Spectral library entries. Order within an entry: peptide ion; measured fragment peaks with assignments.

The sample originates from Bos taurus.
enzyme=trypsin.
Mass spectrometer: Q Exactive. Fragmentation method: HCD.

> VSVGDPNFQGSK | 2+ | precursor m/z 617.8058
1135.541 | 11% y(11) / 1049.518 | 10% / 1048.498 | 18% y(10) / 1033.524 | 26% / 994.448 | 14% / 990.512 | 10%
962.468 | 16% / 949.437 | 51% y(9) / 929.492 | 11% / 892.405 | 14% y(8) / 876.410 | 10% / 848.424 | 13%
834.408 | 16% / 832.415 | 15% / 790.395 | 16% / 777.391 | 100% y(7) / 775.406 | 11% / 717.384 | 10%
705.369 | 13% / 664.314 | 29% / 662.331 | 61% y(6)-H2O / 608.782 | 10% / 601.323 | 10% / 600.340 | 22%
598.325 | 17% / 588.340 | 14% / 576.311 | 11% / 575.296 | 48% / 525.744 | 12% / 511.294 | 11%
503.316 | 19% / 502.304 | 11% / 493.753 | 13% / 472.238 | 17% / 465.247 | 29% / 463.248 | 11%
444.284 | 12% / 390.235 | 28% / 388.221 | 14% / 373.169 | 20% / 358.176 | 10% / 355.159 | 16%
341.218 | 39% / 304.002 | 15% / 303.201 | 10% / 272.172 | 10% / 272.122 | 13% int(VGD) / 268.164 | 15% b(3)-H2O
260.196 | 9% / 256.127 | 9% / 244.166 | 21% / 244.092 | 28% / 215.139 | 10% / 213.032 | 17%
203.101 | 10% / 201.122 | 13% / 187.108 | 25% b(2) / 185.092 | 21% / 175.120 | 10% / 175.106 | 9%
159.113 | 30% a(2) / 157.097 | 11% / 155.081 | 13% / 147.113 | 31% y(1)
ID confidence: high

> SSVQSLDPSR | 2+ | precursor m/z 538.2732
985.420 | 19% / 927.453 | 22% / 922.391 | 34% / 904.408 | 27% / 893.437 | 32% / 873.459 | 22%
861.439 | 24% / 833.442 | 25% / 817.403 | 20% / 802.403 | 60% y(7) / 793.346 | 50% / 785.376 | 37% y(7)-NH3
780.349 | 20% / 762.369 | 30% / 760.340 | 30% / 704.316 | 90% / 692.299 | 27% / 684.298 | 29%
677.348 | 25% / 675.342 | 27% / 674.347 | 95% y(6) / 669.292 | 38% / 668.791 | 23% / 633.285 | 22%
626.323 | 26% / 585.227 | 46% / 577.272 | 20% / 560.277 | 75% / 510.220 | 18% / 489.265 | 20%
474.230 | 29% y(4) / 453.229 | 31% / 437.240 | 46% / 423.198 | 18% / 397.166 | 25% / 359.204 | 100% y(3)
304.161 | 33% / 298.098 | 52% / 292.131 | 30% / 288.141 | 20% / 275.172 | 35% / 259.105 | 20%
258.143 | 70% / 257.160 | 35% / 256.129 | 47% b(3)-H2O / 244.166 | 22% / 244.093 | 55% / 241.094 | 29%
240.134 | 24% / 232.112 | 30% / 228.135 | 22% / 217.082 | 19% / 217.025 | 61% / 216.098 | 26%
197.128 | 21% / 187.144 | 25% / 187.071 | 35% / 185.129 | 20% / 175.119 | 34% y(1) / 175.071 | 19% b(2)
159.077 | 34% / 157.134 | 26% / 155.081 | 35% / 147.113 | 60%
ID confidence: high